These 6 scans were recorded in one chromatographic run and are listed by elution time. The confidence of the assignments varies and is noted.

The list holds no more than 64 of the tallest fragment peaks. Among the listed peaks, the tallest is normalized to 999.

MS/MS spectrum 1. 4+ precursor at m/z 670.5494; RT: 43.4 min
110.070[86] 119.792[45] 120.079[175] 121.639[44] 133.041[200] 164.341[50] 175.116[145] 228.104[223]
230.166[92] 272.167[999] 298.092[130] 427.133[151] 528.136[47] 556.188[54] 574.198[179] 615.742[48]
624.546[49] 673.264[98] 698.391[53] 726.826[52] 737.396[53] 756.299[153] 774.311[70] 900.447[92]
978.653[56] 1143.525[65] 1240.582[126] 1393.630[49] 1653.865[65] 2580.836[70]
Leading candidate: C[Carbamidomethyl]HEFVTFSC[Carbamidomethyl]PGADK[TMT6plex]GPASDDPR (very likely)
Modified residues: carbamidomethylation on C1, carbamidomethylation on C9 and a TMT 6/10/11-plex tag on K14 | Calculated monoisotopic mass: 2678.2056 Da | Error: -13.8 ppm | Protein: Protein kinase C beta type (Prkcb, P68404) | Location: 78-99
Peak labels: imm(H) at 110.070, imm(F) at 120.079, a1 at 133.041, y1 at 175.116, cleaved tag at 230.166, y2 at 272.167, b2 at 298.092, b3 at 427.133, b4-H2O at 556.188, b4 at 574.198, b5 at 673.264, int. PGADK[TMT6plex] at 698.391, b6-H2O at 756.299, b6 at 774.311

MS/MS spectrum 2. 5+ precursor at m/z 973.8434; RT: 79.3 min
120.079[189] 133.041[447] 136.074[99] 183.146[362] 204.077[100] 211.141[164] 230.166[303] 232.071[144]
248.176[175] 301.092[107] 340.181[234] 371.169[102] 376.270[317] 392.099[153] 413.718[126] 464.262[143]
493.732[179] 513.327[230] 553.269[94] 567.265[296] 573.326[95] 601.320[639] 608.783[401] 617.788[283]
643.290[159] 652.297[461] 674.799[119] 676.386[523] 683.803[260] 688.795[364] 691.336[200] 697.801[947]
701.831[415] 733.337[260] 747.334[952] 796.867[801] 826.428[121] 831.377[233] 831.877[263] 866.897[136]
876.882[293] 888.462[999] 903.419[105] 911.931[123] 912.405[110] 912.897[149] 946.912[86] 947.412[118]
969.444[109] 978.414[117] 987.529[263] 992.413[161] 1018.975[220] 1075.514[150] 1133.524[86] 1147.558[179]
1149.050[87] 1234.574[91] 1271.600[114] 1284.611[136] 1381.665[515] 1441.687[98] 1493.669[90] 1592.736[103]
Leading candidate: [TMT6plex]-AYHPQC[Carbamidomethyl]FTC[Carbamidomethyl]VVC[Carbamidomethyl]AC[Carbamidomethyl]PLEGTSFIVDQANQPHC[Carbamidomethyl]VPDYHK[TMT6plex] picked at isotope +1 (near certain)
Modified residues: a TMT 6/10/11-plex tag on the N-terminus, carbamidomethylation on C6, carbamidomethylation on C9, carbamidomethylation on C12, carbamidomethylation on C14, carbamidomethylation on C31 and a TMT 6/10/11-plex tag on K37 | Calculated monoisotopic mass: 4863.2530 Da | Protein: Zyxin (Zyx, Q62523) | Location: 454-490
Peak labels: imm(F) at 120.079, imm(C(cam)) at 133.041, imm(Y) at 136.074, int. PL-CO at 183.146, int. C[Carbamidomethyl]A-CO at 204.077, int. PL at 211.141, cleaved tag at 230.166, int. C[Carbamidomethyl]A at 232.071, int. PLE at 340.181, int. C[Carbamidomethyl]PL at 371.169, y1 at 376.270, int. C[Carbamidomethyl]AC[Carbamidomethyl] at 392.099, b5²⁺ at 413.718, b2 at 464.262, b6²⁺ at 493.732, y2 at 513.327, b7²⁺ at 567.265, a3 at 573.326, b3 at 601.320, b8-H2O²⁺ at 608.783, b8²⁺ at 617.788, y3 at 676.386, b9-H2O²⁺ at 688.795, y9²⁺ at 691.336, b9²⁺ at 697.801, b10²⁺ at 747.334, b11²⁺ at 796.867, b5 at 826.428, b12²⁺ at 876.882, y5 at 888.462, y13-NH3²⁺ at 903.419, y13²⁺ at 911.931, b13²⁺ at 912.405, y14²⁺ at 969.444, y6 at 987.529, b14²⁺ at 992.413, y15²⁺ at 1018.975, y16²⁺ at 1075.514, b7 at 1133.524, y7 at 1147.558, y17²⁺ at 1149.050, b8 at 1234.574, y20²⁺ at 1271.600, y8 at 1284.611, y9 at 1381.665, b10 at 1493.669, b11 at 1592.736

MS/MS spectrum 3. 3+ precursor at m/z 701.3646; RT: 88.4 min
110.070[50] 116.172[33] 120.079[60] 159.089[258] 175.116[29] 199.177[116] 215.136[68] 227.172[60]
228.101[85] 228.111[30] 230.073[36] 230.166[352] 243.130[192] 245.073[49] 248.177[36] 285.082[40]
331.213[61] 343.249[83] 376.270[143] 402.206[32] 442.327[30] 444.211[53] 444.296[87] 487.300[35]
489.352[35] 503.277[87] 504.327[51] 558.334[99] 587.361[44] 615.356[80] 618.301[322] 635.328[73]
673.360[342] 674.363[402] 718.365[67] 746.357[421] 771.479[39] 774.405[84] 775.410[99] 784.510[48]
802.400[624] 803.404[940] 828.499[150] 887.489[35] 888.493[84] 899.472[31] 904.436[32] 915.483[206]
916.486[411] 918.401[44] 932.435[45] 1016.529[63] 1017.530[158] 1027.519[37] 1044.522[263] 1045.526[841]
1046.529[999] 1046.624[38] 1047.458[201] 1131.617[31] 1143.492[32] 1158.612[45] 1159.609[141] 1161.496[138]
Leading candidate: [TMT6plex]-IC[Carbamidomethyl]DQWDNLGALT[Dehydrated]QK[TMT6plex] (very likely)
Modified residues: a TMT 6/10/11-plex tag on the N-terminus, carbamidomethylation on C2, dehydration on T12 and a TMT 6/10/11-plex tag on K14 | Calculated monoisotopic mass: 2101.1032 Da | Error: -14.8 ppm | Protein: Alpha-actinin-1 (Actn1, Q7TPR4) | Location: 479-492
Peak labels: imm(W) at 159.089, cleaved tag at 230.166, b1 at 343.249, y1 at 376.270, y2-NH3 at 487.300, b2 at 503.277, y2 at 504.327, y3 at 587.361, b3 at 618.301, a4 at 718.365, b4 at 746.357, y5 at 771.479, y6 at 828.499, a5 at 904.436, b5 at 932.435, b6 at 1047.458, b7-H2O at 1143.492, b7 at 1161.496

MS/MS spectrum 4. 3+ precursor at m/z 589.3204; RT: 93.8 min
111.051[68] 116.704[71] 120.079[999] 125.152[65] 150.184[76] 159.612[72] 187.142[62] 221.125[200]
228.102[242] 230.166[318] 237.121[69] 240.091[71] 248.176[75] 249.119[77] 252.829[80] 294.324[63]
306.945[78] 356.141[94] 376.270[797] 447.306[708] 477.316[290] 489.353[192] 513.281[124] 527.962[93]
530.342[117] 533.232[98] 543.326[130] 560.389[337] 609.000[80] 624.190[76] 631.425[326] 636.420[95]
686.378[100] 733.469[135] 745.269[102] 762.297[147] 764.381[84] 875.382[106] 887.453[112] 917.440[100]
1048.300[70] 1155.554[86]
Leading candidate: TAM[Oxidation]NVNDLFLAIAK[TMT6plex] (near certain)
Modified residues: oxidation on M3 and a TMT 6/10/11-plex tag on K14 | Calculated monoisotopic mass: 1764.9647 Da | Error: -14.3 ppm | Protein: Ras-related protein Rab-5B (Rab5b, P61021) | Location: 166-179
Peak labels: imm(F) at 120.079, cleaved tag at 230.166, y1 at 376.270, y2 at 447.306, b5 at 533.232, y3 at 560.389, y4 at 631.425, b7-NH3 at 745.269, b7 at 762.297, b8 at 875.382

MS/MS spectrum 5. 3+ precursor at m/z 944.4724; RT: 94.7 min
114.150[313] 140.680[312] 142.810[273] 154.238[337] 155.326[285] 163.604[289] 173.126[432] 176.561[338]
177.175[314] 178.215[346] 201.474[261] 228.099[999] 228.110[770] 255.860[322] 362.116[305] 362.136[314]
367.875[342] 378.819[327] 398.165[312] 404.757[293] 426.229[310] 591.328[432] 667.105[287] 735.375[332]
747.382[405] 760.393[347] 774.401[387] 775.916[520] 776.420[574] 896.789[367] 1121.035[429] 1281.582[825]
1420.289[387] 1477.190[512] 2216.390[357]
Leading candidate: [TMT6plex]-VFDGSITK[TMT6plex]EN[Deamidated]YNQEWWSLR (toss-up)
Peak labels: b3 at 591.328, b5 at 735.375, y5 at 747.382, b10²⁺ at 775.916, b10²⁺ M+1 at 776.420, y16²⁺ at 1121.035, y9 at 1281.582

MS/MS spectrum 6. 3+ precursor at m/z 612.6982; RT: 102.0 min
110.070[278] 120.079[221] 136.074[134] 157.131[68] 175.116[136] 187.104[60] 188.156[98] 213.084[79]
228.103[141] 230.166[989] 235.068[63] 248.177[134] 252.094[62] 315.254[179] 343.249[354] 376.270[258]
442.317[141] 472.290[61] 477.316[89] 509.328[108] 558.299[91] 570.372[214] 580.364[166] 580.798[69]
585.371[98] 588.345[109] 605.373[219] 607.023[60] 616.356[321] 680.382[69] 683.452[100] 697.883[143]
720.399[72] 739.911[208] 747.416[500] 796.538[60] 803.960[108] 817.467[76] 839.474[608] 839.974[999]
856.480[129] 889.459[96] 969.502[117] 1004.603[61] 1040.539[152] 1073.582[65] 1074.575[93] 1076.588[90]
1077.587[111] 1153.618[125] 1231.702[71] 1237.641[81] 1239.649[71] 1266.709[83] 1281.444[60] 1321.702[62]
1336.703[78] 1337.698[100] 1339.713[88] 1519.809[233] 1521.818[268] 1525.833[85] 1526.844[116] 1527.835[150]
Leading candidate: [TMT6plex]-IVQLLAGVADQTK[TMT6plex], carrying a sodium ion in place of a proton (+21.982 Da) at an undetermined site (very likely)
Protein: Electrogenic aspartate/glutamate antiporter SLC25A12, mitochondrial (Slc25a12, Q8BH59) | Location: 56-68
Peak labels: cleaved tag at 230.166, a1 at 315.254, b1 at 343.249, y1 at 376.270, b2 at 442.317, y2 at 477.316, b3 at 570.372, y3-NH3 at 588.345, y3 at 605.373, precursor-NH3³⁺ at 607.023, b4 at 683.452, y11²⁺ at 697.883, y12²⁺ at 747.416, b5 at 796.538, y7 at 969.502, y8 at 1040.539, y9 at 1153.618, b10 at 1231.702, y10 at 1266.709

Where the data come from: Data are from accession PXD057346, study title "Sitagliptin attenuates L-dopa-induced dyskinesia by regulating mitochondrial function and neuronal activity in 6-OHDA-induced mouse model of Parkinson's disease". Species sampled: Mus musculus. Conditions of this sample: run type: fraction series; material: striatum; mixed conditions: vehicle + L-dopa and sitagliptin + L-dopa; fraction: fraction 07. Enzyme used for proteolysis: trypsin. MS instrument: Orbitrap Exploris 240 | fragmentation: HCD.